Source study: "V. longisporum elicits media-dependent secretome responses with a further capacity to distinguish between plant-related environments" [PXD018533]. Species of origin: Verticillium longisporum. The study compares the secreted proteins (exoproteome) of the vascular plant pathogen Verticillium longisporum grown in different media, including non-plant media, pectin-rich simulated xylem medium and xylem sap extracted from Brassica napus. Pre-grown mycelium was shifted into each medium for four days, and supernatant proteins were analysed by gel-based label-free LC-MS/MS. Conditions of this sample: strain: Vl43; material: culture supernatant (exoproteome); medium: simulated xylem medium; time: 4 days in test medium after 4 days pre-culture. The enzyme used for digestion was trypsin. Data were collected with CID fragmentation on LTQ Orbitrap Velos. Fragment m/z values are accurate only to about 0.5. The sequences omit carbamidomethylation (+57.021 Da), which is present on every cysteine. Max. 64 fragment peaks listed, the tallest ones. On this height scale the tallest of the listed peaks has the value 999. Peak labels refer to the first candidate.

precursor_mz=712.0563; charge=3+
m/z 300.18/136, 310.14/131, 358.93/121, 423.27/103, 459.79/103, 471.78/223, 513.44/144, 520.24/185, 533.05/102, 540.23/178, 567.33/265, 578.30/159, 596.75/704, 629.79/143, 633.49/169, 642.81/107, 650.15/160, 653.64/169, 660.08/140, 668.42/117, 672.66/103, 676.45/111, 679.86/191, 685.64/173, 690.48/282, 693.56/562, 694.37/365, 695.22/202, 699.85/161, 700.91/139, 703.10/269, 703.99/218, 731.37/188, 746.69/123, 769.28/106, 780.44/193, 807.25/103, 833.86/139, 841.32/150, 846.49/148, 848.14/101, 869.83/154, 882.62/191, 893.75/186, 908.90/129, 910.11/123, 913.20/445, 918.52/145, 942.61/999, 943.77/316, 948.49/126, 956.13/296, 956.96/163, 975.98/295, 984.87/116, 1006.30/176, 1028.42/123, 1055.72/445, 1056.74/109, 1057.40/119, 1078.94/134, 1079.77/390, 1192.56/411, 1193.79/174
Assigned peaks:
b3	300.18
y3	310.14
y4	423.27
y5	520.24
b12++	540.23
b6	567.33
b13++	596.75
b15-H2O++	693.56
y7	731.37
b19++	913.20
y9	942.61
y9 iso1	943.77
y10	1055.72
y10 iso1	1056.74
b12	1079.77
b13	1192.56
Suggested sequence: SVIPAVEGGGIVIPNPNPLSGF
Assignment confidence: high, 90%
Other candidates: none in contention
Modifications: none; Elemental formula: C98H156N24O29; Explained intensity: 42%; Bond coverage: 8 of 21; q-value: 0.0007; Order taken from the database: S1-I3, P4-V6, E7-V12, P14-N15, P16-N17, S20-F22